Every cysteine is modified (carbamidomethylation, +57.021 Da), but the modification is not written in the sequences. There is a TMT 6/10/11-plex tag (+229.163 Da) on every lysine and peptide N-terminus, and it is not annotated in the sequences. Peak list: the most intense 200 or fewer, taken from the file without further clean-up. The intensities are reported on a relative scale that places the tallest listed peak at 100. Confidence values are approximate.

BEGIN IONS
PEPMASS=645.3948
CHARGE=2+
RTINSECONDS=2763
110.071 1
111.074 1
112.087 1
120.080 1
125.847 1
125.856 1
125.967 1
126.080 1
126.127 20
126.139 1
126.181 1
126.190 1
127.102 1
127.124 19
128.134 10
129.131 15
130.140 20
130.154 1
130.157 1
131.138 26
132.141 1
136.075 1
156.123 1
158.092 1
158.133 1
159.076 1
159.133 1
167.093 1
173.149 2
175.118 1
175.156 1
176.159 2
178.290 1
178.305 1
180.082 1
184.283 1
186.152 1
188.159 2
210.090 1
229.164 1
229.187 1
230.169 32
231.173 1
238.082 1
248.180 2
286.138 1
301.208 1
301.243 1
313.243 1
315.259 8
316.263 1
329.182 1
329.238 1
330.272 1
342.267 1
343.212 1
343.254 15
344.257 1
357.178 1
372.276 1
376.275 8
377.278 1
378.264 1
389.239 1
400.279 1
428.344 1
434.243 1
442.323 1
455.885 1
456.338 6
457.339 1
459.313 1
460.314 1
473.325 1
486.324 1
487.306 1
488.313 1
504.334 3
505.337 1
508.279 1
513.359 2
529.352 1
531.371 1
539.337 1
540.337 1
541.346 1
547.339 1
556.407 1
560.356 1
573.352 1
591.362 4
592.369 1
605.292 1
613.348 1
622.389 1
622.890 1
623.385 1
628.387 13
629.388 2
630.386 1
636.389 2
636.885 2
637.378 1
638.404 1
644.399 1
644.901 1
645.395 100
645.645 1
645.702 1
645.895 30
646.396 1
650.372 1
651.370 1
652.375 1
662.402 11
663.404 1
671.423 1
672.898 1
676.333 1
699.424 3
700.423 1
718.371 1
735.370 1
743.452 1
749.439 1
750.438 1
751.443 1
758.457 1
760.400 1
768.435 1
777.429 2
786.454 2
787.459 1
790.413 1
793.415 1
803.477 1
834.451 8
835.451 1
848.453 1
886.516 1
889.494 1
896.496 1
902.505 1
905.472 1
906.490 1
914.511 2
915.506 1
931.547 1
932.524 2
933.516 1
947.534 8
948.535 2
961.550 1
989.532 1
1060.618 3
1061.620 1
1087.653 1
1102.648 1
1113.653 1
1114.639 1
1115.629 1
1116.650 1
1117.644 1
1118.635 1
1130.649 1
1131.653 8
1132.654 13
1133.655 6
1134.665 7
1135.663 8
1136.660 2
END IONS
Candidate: LLGDASQK, firm
Chemical formula: C51[13C]8H102N12[15N]2O17; Monoisotopic mass: 1288.7756 Da; Mass error: -0.5 ppm; Intensity explained: 78%; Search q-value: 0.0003; Source protein: mRNA-decapping enzyme 1A (Dcp1a, Q91YD3); Species: Mus musculus; Measured neutral mass: 1288.775 Da; Residues the ladder does not order: none
Matched peaks: 376.28 y1, 504.33 y2, 591.36 y3, 662.40 y4, 777.43 y5, 834.45 y6, 947.53 y7, 343.25 b1, 456.34 b2, 513.36 b3, 628.39 b4, 699.42 b5, 786.45 b6, 914.51 b7, 486.32 y2-H2O, 487.31 y2-NH3, 573.35 y3-H2O, 760.40 y5-NH3, 896.50 b7-H2O, 315.26 a1, 428.34 a2, 758.46 a6, 886.52 a7, 636.39 precursor-H2O(2+), 645.40 precursor(2+), 159.08 internal-AS, 286.14 internal-LGD, 357.18 internal-LGDA, 230.17 whole tag, 126.13 reporter, 127.12 reporter, 128.13 reporter, 129.13 reporter, 130.14 reporter, 131.14 reporter, 132.14 reporter iso1, 231.17 whole tag iso1, 316.26 a1 iso1, 344.26 b1 iso1, 377.28 y1 iso1, 457.34 b2 iso1, 488.31 y2-NH3 iso1, 505.34 y2 iso1, 592.37 y3 iso1, 629.39 b4 iso1, 630.39 b4 iso2, 636.89 precursor-H2O(2+) iso1, 645.90 precursor(2+) iso1, 646.40 precursor(2+) iso2, 663.40 y4 iso1, 700.42 b5 iso1, 787.46 b6 iso1, 835.45 y6 iso1, 915.51 b7 iso1, 948.54 y7 iso1

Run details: Species listed for the study: Homo sapiens and Mus musculus. Sample details: method: TMT isobaric labelling, high pH reversed-phase fractionation, nanoLC-MS/MS DDA; fraction: fraction 3. Cleaved with trypsin. Fragmentation = HCD.